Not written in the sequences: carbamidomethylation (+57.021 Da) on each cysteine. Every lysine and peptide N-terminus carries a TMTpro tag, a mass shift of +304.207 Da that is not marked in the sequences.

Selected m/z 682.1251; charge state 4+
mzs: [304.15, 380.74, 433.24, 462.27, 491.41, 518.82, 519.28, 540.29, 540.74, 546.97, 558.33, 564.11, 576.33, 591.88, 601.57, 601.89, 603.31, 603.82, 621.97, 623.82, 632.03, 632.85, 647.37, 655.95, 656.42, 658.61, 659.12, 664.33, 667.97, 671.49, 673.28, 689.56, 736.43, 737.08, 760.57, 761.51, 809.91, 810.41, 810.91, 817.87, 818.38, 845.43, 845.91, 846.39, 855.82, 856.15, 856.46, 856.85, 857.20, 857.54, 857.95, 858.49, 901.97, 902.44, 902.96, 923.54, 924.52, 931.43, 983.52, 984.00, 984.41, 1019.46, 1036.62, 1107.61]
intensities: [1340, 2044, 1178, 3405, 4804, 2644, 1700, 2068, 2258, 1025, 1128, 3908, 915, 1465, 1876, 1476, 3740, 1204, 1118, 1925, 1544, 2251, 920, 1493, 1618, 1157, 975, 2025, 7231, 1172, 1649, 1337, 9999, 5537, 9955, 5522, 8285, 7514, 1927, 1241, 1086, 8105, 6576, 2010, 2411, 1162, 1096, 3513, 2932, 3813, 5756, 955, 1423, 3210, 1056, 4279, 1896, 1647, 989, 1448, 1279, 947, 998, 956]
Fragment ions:
y9+++	491.41
y11+++	564.11
b3	576.33
y12+++	601.89
y7++	603.31
y8++	667.97
b4-H2O	671.49
b4	689.56
y3	736.43
b5	760.57
b5 isotope	761.51
y10++	809.91
b12++	817.87
y11++	845.43
b13-H2O++	857.54
y12++	902.44
b6	923.54
b6 isotope	924.52
b14++	931.43
y13++	984.00
b7	1036.62
b8	1107.61
Top candidate: ALSLAYLAFHENPEEEKR
Match confidence: confident
Next best: -
PTMs: only the fixed ones
Cleavages seen: 12 of 17
Species: Streptomyces formicae
Observed mass: 2724.471 Da
Residues the ladder does not order: A1-S3, P13-E14, E16-R18

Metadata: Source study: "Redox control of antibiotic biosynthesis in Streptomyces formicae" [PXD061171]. The sample analysed here came from Streptomyces formicae. The sample: material: whole-cell biomass; medium: SFM agar; time: 5 days growth. The peptides come from proteins digested with trypsin. Measured on Orbitrap Eclipse (CID). Fragment tolerance: 0.5 m/z.